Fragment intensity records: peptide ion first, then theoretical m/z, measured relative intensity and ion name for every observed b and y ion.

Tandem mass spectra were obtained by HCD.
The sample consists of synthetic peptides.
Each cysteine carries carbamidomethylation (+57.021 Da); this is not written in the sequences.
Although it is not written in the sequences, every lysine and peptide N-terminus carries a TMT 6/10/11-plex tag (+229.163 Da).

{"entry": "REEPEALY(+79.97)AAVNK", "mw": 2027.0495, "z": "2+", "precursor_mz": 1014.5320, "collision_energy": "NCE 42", "data": [[376.276, 92, "y1"], [386.271, 72, "b1"], [490.319, 89, "y2"], [515.314, 43, "b2"], [527.790, 13, "b7(2+)"], [589.387, 35, "y3"], [644.357, 100, "b3"], [649.305, 19, "b8(2+)"], [660.424, 28, "y4"], [731.461, 26, "y5"], [870.452, 51, "b5"], [941.489, 16, "b6"], [1054.573, 8, "b7"]]}

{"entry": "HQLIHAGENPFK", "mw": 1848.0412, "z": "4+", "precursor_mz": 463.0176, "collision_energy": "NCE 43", "data": [[184.118, 2, "b1(2+)"], [248.147, 14, "b2(2+)"], [286.843, 2, "b5(3+)"], [304.690, 17, "b3(2+)"], [310.702, 6, "y3(2+)"], [361.232, 7, "b4(2+)"], [367.229, 23, "b1"], [376.276, 100, "y1"], [429.761, 29, "b5(2+)"], [465.280, 9, "b6(2+)"], [493.790, 9, "b7(2+)"], [495.288, 37, "b2"], [523.344, 42, "y2"], [558.312, 6, "b8(2+)"], [608.372, 42, "b3"], [615.333, 5, "b9(2+)"], [620.397, 5, "y3"], [721.456, 37, "b4"], [858.515, 2, "b5"]]}

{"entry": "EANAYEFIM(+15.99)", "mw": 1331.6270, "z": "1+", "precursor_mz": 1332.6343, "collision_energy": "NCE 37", "data": [[166.053, 5, "y1"], [279.137, 3, "y2"], [359.213, 41, "b1"], [430.250, 31, "b2"], [544.293, 89, "b3"], [615.330, 86, "b4"], [778.393, 62, "b5"], [907.436, 100, "b6"], [1054.504, 31, "b7"], [1167.588, 4, "b8"]]}

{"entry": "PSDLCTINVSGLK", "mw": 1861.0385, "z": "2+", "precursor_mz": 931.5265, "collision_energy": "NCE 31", "data": [[376.276, 60, "y1"], [414.255, 11, "b2"], [489.360, 9, "y2"], [529.282, 100, "b3"], [546.381, 30, "y3"], [633.413, 51, "y4"], [642.366, 24, "b4"], [732.482, 19, "y5"], [802.397, 18, "b5"], [846.525, 38, "y6"], [959.609, 12, "y7"], [1016.528, 21, "b7"], [1060.656, 18, "y8"], [1130.571, 23, "b8"], [1220.687, 24, "y9"], [1229.640, 25, "b9"], [1316.672, 12, "b10"], [1333.771, 50, "y10"], [1373.693, 7, "b11"], [1448.798, 7, "y11"], [1486.777, 15, "b12"], [1535.830, 4, "y12"]]}

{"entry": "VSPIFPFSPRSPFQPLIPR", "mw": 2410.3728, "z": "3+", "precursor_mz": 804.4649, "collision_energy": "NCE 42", "data": [[175.119, 44, "y1"], [272.172, 91, "y2"], [329.239, 95, "b1"], [385.256, 11, "y3"], [416.271, 93, "b2"], [435.763, 6, "y7(2+)"], [498.340, 3, "y4"], [513.323, 7, "b3"], [595.393, 39, "y5"], [626.407, 100, "b4"], [654.383, 16, "y11(2+)"], [679.395, 9, "b10(2+)"], [697.899, 4, "y12(2+)"], [722.911, 4, "b11(2+)"], [723.451, 9, "y6"], [773.476, 82, "b5"], [819.959, 22, "y14(2+)"], [844.972, 27, "b13(2+)"], [870.529, 6, "b6"], [893.494, 10, "y15(2+)"], [909.001, 45, "b14(2+)"], [950.036, 3, "y16(2+)"], [957.527, 6, "b15(2+)"], [967.572, 45, "y8"], [998.562, 23, "y17(2+)"], [1014.069, 8, "b16(2+)"], [1042.078, 25, "y18(2+)"], [1054.604, 22, "y9"], [1104.629, 9, "b8"], [1119.138, 8, "b18(2+)"]]}

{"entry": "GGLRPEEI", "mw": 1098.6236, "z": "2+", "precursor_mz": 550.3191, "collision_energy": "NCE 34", "data": [[132.102, 20, "y1"], [261.145, 6, "y2"], [287.192, 12, "b1"], [307.203, 100, "b4(2+)"], [344.213, 20, "b2"], [355.729, 6, "b5(2+)"], [390.187, 2, "y3"], [420.250, 88, "b6(2+)"], [457.297, 45, "b3"], [484.772, 65, "b7(2+)"], [487.240, 47, "y4"], [613.398, 22, "b4"], [643.341, 4, "y5"], [756.425, 2, "y6"], [813.446, 12, "y7"], [839.494, 2, "b6"]]}

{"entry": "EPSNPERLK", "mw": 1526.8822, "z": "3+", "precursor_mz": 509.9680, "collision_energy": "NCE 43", "data": [[323.234, 16, "y3(2+)"], [359.213, 85, "b1"], [376.276, 67, "y1"], [436.282, 9, "y5(2+)"], [456.266, 5, "b2"], [489.360, 44, "y2"], [493.303, 5, "y6(2+)"], [520.272, 8, "b7(2+)"], [536.819, 3, "y7(2+)"], [543.298, 22, "b3"], [585.346, 100, "y8(2+)"], [645.461, 3, "y3"], [657.341, 49, "b4"], [871.556, 4, "y5"], [883.436, 6, "b6"], [1169.684, 3, "y8"]]}

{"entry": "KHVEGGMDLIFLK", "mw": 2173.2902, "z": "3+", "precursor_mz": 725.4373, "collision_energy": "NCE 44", "data": [[294.218, 9, "b1(2+)"], [362.747, 36, "b2(2+)"], [376.276, 43, "y1"], [412.281, 18, "b3(2+)"], [476.803, 18, "b4(2+)"], [489.360, 26, "y2"], [505.313, 8, "b5(2+)"], [533.824, 18, "b6(2+)"], [587.428, 12, "b1"], [599.344, 8, "b7(2+)"], [636.428, 30, "y3"], [656.858, 100, "b8(2+)"], [713.400, 11, "b9(2+)"], [724.487, 6, "b2"], [749.512, 8, "y4"], [769.942, 1, "b10(2+)"], [823.555, 2, "b3"], [862.596, 3, "y5"], [952.598, 1, "b4"], [977.623, 1, "y6"], [1009.620, 2, "b5"], [1312.708, 3, "b8"]]}

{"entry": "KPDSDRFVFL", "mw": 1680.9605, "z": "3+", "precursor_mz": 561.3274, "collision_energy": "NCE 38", "data": [[132.102, 11, "y1"], [279.170, 33, "y2"], [294.218, 82, "b1(2+)"], [342.744, 1, "b2(2+)"], [400.258, 100, "b3(2+)"], [443.774, 7, "b4(2+)"], [501.287, 46, "b5(2+)"], [548.277, 2, "y9(2+)"], [579.338, 5, "b6(2+)"], [587.428, 11, "b1"], [652.872, 3, "b7(2+)"], [681.408, 21, "y5"], [702.406, 6, "b8(2+)"], [775.940, 4, "b9(2+)"], [796.435, 2, "y6"], [883.467, 32, "y7"], [998.494, 3, "y8"], [1095.547, 40, "y9"]]}

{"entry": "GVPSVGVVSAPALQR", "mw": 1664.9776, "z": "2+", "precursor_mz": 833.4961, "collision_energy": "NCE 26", "data": [[175.119, 11, "y1"], [287.192, 8, "b1"], [303.178, 1, "y2"], [386.260, 100, "b2"], [483.313, 1, "b3"], [570.345, 2, "b4"], [584.352, 6, "y5"], [640.870, 6, "y13(2+)"], [669.413, 10, "b5"], [690.404, 2, "y14(2+)"], [726.435, 3, "b6"], [742.421, 7, "y7"], [825.503, 10, "b7"], [841.489, 7, "y8"], [924.572, 5, "b8"], [997.579, 9, "y10"], [1011.604, 1, "b9"], [1082.641, 5, "b10"], [1096.647, 1, "y11"], [1183.679, 2, "y12"], [1250.731, 1, "b12"], [1280.732, 32, "y13"]]}

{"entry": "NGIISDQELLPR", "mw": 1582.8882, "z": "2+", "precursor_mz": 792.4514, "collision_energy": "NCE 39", "data": [[175.119, 41, "y1"], [272.172, 65, "y2"], [344.213, 35, "b1"], [385.256, 14, "y3"], [401.235, 58, "b2"], [498.340, 51, "y4"], [514.319, 78, "b3"], [620.848, 3, "y11(2+)"], [627.403, 65, "b4"], [714.435, 17, "b5"], [755.441, 100, "y6"], [829.462, 57, "b6"], [870.468, 8, "y7"], [957.500, 37, "y8"], [1070.584, 23, "y9"], [1086.563, 38, "b8"], [1183.668, 5, "y10"], [1199.647, 14, "b9"], [1240.690, 16, "y11"], [1312.731, 7, "b10"]]}

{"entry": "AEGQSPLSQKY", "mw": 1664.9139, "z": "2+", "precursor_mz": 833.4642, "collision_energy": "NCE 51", "data": [[301.207, 100, "b1"], [430.250, 96, "b2"], [487.271, 68, "b3"], [539.339, 17, "y2"], [615.330, 62, "b4"], [667.398, 4, "y3"], [702.362, 29, "b5"], [754.430, 8, "y4"], [799.415, 2, "b6"], [867.514, 2, "y5"], [912.499, 1, "b7"], [964.567, 3, "y6"]]}